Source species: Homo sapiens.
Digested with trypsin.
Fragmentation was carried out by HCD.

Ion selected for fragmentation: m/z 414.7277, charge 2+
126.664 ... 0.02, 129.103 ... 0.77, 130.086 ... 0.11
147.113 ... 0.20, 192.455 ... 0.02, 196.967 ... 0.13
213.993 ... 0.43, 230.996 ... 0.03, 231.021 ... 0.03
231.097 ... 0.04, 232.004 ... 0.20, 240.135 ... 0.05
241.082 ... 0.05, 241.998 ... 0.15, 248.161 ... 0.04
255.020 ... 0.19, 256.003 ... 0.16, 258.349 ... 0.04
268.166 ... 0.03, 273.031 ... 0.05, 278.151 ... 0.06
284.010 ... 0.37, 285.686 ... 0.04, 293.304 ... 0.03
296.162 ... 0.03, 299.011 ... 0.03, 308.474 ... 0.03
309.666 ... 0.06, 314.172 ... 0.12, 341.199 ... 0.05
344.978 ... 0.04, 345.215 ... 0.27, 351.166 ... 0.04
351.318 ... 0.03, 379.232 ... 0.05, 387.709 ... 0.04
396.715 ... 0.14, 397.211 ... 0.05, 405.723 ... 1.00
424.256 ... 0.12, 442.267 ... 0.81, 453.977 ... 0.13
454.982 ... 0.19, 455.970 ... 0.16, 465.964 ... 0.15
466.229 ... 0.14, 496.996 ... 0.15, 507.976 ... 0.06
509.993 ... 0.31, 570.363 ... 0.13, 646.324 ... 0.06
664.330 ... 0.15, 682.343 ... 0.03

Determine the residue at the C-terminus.
K (lysine).

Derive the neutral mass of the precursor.
827.441 Da, the result of (m/z minus 1.00728) times 2.

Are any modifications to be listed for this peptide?
No modifications to list.

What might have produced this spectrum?
1. EEKPPTK [99%]

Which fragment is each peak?
y1-H2O 129.103; y1-NH3 130.086; y1 147.113; a2 231.097; b2-H2O 241.082; y2 248.161; PPT-H2O internal 278.151; y5++ 285.686; PPT internal 296.162; y6-H2O++ 341.199; y3 345.215; prec-H2O++ 405.723; y4-H2O 424.256; y4 442.267; b4-H2O 466.229; y5 570.363; b6-H2O 664.330; b6 682.343

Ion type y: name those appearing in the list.
y1, y2, y3, y4 and y5.

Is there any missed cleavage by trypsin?
None were missed.